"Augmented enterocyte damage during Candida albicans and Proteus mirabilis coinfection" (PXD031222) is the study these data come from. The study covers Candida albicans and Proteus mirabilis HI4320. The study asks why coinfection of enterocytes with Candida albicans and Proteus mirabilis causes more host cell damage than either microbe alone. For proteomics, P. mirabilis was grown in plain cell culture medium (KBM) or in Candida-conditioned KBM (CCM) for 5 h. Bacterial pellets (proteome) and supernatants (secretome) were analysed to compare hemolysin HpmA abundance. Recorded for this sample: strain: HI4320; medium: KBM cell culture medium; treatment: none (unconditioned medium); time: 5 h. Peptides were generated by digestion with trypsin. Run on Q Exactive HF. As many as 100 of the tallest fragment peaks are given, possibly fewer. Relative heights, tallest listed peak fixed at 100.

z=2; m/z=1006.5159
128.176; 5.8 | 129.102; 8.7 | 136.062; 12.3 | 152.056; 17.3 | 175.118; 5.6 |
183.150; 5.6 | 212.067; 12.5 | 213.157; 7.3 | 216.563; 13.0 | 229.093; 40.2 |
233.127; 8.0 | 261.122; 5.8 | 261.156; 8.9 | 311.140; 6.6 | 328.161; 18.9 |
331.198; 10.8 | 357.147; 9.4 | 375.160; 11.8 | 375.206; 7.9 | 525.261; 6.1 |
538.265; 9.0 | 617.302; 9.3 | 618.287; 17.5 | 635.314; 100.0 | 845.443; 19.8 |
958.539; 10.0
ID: NNVQNNQLELPIPYNNK [0.99]
Mass error: +2.5 ppm | Backbone bonds with an ion: 7 of 16 | Protein match: Colicin (PMIP30, B1VJ71) | Residues: 100-116 | Species: Proteus mirabilis | Measured neutral mass: 2011.017 Da | Residues the ladder does not order: Q4-E9, P11-I12, Y14-N15, N16-K17
Fragment annotation: y2 (261.156) | y4 (538.265) | y5 (635.314) | y7 (845.443) | y8 (958.539) | b2 (229.093) | b3 (328.161) | y1-18 (129.102) | y5-17 (618.287) | b2-17 (212.067) | b3-17 (311.140) | internal PY-28 (233.127) | internal PY (261.122)